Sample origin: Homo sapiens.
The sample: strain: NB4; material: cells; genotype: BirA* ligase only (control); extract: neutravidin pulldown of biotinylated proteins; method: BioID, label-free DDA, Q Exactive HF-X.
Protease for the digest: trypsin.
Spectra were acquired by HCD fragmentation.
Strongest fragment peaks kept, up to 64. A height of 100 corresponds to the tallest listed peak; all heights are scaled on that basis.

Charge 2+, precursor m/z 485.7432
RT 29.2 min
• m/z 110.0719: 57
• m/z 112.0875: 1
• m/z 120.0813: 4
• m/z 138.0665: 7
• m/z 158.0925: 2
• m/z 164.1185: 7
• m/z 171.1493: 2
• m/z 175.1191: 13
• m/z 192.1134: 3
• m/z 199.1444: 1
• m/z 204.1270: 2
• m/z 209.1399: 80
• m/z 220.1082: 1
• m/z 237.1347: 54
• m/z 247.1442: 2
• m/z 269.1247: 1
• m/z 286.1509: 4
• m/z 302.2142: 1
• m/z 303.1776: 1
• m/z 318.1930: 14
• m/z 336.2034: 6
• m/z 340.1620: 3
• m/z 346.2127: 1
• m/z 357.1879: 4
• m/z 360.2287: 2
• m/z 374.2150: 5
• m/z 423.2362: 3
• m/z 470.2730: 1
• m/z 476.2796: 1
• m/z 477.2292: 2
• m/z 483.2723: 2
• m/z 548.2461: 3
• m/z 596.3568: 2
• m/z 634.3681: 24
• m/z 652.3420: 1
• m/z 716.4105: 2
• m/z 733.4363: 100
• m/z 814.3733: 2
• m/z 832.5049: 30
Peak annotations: 175.1191: y1, 423.2362: y3, 814.3733: y6, 548.2461: b4, 158.0925: y1-NH3, 477.2292: precursor-NH3^2, 112.0875: imm R-NH3, 120.0813: imm F
Peptide call: RFEDFTR - 0.85; or something else - 0.15
PTMs: none; Elemental formula: C43H63N13O13; Mass error: +5.2 ppm; Explained intensity: 7%; Bond coverage: 3 of 6; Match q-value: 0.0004; Protein match: Acetyl-CoA carboxylase 2 (ACACB, O00763); Position in protein: 1374-1380; Species: Homo sapiens; Residues whose order the peaks leave open: F2-D4, F5-T6
Probably mixed in: HVVFIAQR (2+), giving 237.1347: b2, 303.1776: y2, 336.2034: b3, 374.2150: y3, 483.2723: b4, 596.3568: b5, 634.3681: y5, 733.4363: y6, 832.5049: y7